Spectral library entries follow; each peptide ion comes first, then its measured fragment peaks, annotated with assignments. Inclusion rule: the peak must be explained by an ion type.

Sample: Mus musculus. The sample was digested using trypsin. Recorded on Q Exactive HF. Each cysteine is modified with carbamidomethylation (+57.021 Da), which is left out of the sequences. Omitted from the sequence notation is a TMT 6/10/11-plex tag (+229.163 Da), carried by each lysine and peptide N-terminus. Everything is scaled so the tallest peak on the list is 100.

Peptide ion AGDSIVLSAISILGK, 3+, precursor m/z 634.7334
157.1334[2] <internal-AI-CO>,
159.0768[3] <internal-SA>,
173.1288[6] <internal-SI-CO>,
183.1131[11] <internal-SI-H2O>,
185.1287[1] <internal-AI>,
201.1237[8] <internal-SI>,
230.1704[19] <whole tag>,
254.1503[7] <internal-LSA-H2O>,
272.1610[2] <internal-LSA>,
301.2070[2] <b1>,
359.1929[1] <internal-SAIS>,
376.2763[15] <y1>,
433.2978[93] <y2>,
473.2563[16] <b3>,
542.2792[5] <b4-H2O>,
546.3821[50] <y3>,
560.2887[30] <b4>,
645.3784[16] <a5>,
655.3632[4] <b5-H2O>,
659.4666[9] <y4>,
673.3730[100] <b5>,
744.4475[6] <a6>,
746.4993[20] <y5>,
772.4417[77] <b6>,
859.5825[4] <y6>,
885.5258[19] <b7>,
954.5469[15] <b8-H2O>,
972.5569[9] <b8>,
1025.5858[8] <b9-H2O>,
1043.5978[5] <b9>,
1225.7004[6] <b11-H2O>
How sure: 99%

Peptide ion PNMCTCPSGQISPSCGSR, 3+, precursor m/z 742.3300
101.0715[15] <Q immonium>,
104.0534[22] <M immonium>,
112.0873[9] <R-NH3 immonium>,
133.0433[56] <C(cam) immonium>,
145.0610[7] <internal-SG>,
157.0974[36] <internal-PS-CO>,
158.0930[11] <y1-NH3>,
167.0817[12] <internal-PS-H2O>,
175.1191[36] <y1>,
185.0923[40] <internal-PS>,
186.0876[14] <internal-GQ>,
224.1032[14] <internal-PSG-H2O>,
230.1704[92] <whole tag>,
242.1137[9] <internal-PSG>,
273.1192[10] <internal-SGQ>,
319.1724[11] <y3>,
332.1473[11] <y6^2>,
370.1725[30] <internal-PSGQ>,
413.2708[9] <a2>,
422.1197[7] <internal-CTC>,
441.2663[74] <b2>,
462.1769[11] <y4-NH3>,
479.2034[10] <y4>,
544.3127[26] <a3>,
566.2360[22] <y5>,
572.3080[58] <b3>,
646.2624[18] <y6-NH3>,
663.2888[73] <y6>,
704.3431[26] <a4>,
732.3402[53] <b4>,
750.3209[100] <y7>,
805.3912[23] <a5>,
815.3754[25] <b5-H2O>,
833.3862[43] <b5>,
863.4055[46] <y8>,
965.4215[52] <a6>,
993.4169[48] <b6>,
1048.4857[18] <y10>,
1135.5200[12] <y11>,
1232.5680[25] <y12>
How sure: 99%

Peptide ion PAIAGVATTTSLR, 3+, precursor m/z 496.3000
112.0875[6] <R-NH3 immonium>,
157.0974[8] <internal-GV>,
158.0925[14] <y1-NH3>,
173.0928[4] <internal-AT>,
173.1287[8] <internal-SL-CO>,
175.1093[3] <internal-TT-CO>,
175.1192[43] <y1>,
185.0925[10] <internal-TT-H2O>,
201.1243[5] <internal-SL>,
203.1030[5] <internal-TT>,
230.1705[80] <whole tag>,
271.1766[9] <y2-NH3>,
288.2031[5] <y2>,
358.2080[6] <y3-NH3>,
370.2654[15] <a2>,
375.2340[8] <y3>,
398.2606[64] <b2>,
476.2831[22] <y4>,
483.3499[15] <a3>,
511.3448[65] <b3>,
577.3317[21] <y5>,
582.3819[40] <b4>,
639.4039[100] <b5>,
678.3793[22] <y6>,
710.4783[12] <a6>,
731.4048[12] <y7-H2O>,
738.4737[14] <b6>,
749.4166[22] <y7>
How sure: 99%

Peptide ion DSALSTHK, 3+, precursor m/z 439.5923
110.0719[97] <H immonium>,
221.1039[3] <internal-TH-H2O>,
230.1706[60] <whole tag>,
239.1147[4] <internal-TH>,
257.1714[43] <y2^2>,
307.6956[3] <y3^2>,
345.1976[16] <b1>,
359.2501[4] <y1-NH3>,
376.2763[95] <y1>,
404.2348[13] <a2>,
414.2190[4] <b2-H2O>,
432.2299[54] <b2>,
475.2726[33] <a3>,
485.2560[6] <b3-H2O>,
495.3262[3] <y2-H2O>,
503.2673[100] <b3>,
513.3358[33] <y2>,
588.3566[16] <a4>,
614.3851[7] <y3>,
616.3518[33] <b4>,
675.3891[7] <a5>,
685.3734[20] <b5-H2O>,
701.4167[8] <y4>,
703.3843[17] <b5>,
776.4365[4] <a6>,
786.4214[4] <b6-H2O>,
804.4306[3] <b6>
How sure: 99%

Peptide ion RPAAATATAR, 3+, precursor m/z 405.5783
112.0875[34] <R-NH3 immonium>,
141.1022[10] <internal-PA-CO>,
145.0973[20] <internal-AT-CO>,
155.0814[11] <internal-AT-H2O>,
158.0926[41] <y1-NH3>,
169.0975[8] <internal-PA>,
173.0923[24] <internal-AT>,
175.1191[100] <y1>,
193.6394[13] <b1^2>,
229.1301[18] <y2-NH3>,
230.1703[50] <whole tag>,
233.6521[16] <b2-NH3^2>,
240.1344[8] <internal-PAA>,
246.1556[13] <y2>,
277.6841[9] <b3^2>,
313.2029[7] <b4^2>,
330.1765[12] <y3-NH3>,
347.2032[23] <y3>,
348.7216[11] <b5^2>,
390.2398[16] <b6-H2O^2>,
399.2456[36] <b6^2>,
418.2412[39] <y4>,
434.7645[31] <b7^2>,
466.2975[12] <b2-NH3>,
476.2841[18] <b8-H2O^2>,
485.2886[9] <b8^2>,
519.2893[42] <y5>,
537.3352[53] <b3-NH3>,
590.3264[28] <y6>,
608.3734[39] <b4-NH3>,
661.3634[20] <y7>,
679.4102[16] <b5-NH3>,
732.4030[11] <y8>,
797.4870[9] <b6>,
829.4539[29] <y9>
How sure: 99%

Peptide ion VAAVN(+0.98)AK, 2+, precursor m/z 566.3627
230.1705[100] <whole tag>,
301.2442[26] <a1>,
329.2389[22] <b1>,
372.2814[4] <a2>,
376.2762[17] <y1>,
400.2763[21] <b2>,
443.3179[4] <a3>,
447.3135[37] <y2>,
471.3134[24] <b3>,
542.3879[2] <a4>,
562.3405[11] <y3>,
570.3822[8] <b4>,
661.4082[5] <y4>,
685.4094[19] <b5>,
732.4468[7] <y5>,
756.4467[4] <b6>,
803.4847[11] <y6>
How sure: 99%